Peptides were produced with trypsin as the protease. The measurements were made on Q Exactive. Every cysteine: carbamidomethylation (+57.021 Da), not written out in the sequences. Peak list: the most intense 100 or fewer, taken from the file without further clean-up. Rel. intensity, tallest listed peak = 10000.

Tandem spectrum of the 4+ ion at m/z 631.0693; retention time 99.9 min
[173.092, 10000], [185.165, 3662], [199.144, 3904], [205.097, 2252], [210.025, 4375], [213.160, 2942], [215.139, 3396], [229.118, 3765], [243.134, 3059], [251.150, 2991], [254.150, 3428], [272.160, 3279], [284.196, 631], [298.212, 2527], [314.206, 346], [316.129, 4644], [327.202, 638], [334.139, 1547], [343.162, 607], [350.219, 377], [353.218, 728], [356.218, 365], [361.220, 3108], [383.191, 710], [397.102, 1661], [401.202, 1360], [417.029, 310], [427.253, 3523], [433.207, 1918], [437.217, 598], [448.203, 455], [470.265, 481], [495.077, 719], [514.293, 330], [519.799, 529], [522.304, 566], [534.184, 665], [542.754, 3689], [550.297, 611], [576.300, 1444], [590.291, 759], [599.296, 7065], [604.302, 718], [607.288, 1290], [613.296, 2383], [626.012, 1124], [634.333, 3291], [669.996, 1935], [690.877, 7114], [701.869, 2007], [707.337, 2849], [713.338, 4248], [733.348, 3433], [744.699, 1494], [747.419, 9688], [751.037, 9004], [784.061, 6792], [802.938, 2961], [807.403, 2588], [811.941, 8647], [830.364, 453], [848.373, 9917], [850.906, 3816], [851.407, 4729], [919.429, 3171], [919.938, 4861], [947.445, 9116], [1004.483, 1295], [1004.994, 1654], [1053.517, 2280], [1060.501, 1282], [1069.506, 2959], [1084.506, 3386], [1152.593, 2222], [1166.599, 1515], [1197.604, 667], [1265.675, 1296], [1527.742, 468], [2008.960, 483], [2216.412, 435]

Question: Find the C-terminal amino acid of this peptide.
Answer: That is arginine (R).

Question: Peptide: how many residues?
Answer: Number of residues: 23.

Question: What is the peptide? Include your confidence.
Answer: TAVIEGLHSSLTDLHVDEQDSVR
Est. probability: 98%
Other contenders: -

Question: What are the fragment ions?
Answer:
* 173.092 = b2
* 254.150 = b3-H2O
* 272.160 = b3
* 284.196 = internal-AVI
* 350.219 = internal-LHV
* 361.220 = y3
* 437.217 = internal-EGLH
* 514.293 = b5
* 542.754 = y9^2+
* 590.291 = y10-H2O^2+
* 599.296 = y10^2+
* 604.302 = y5
* 613.296 = y16^3+
* 669.996 = y18^3+
* 707.337 = y12^2+
* 733.348 = y6
* 807.403 = y14^2+
* 830.364 = y7-H2O
* 848.373 = y7
* 850.906 = y15^2+
* 851.407 = y15^2+ 13C
* 919.429 = y16^2+
* 919.938 = y16^2+ 13C
* 947.445 = y8
* 1004.483 = y18^2+
* 1004.994 = y18^2+ 13C
* 1060.501 = y19-NH3^2+
* 1084.506 = y9
* 1197.604 = y10

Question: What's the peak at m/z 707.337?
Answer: The peak at m/z 707.337 is y12^2+: the last 12 residues (TDLHVDEQDSVR), charge 2+.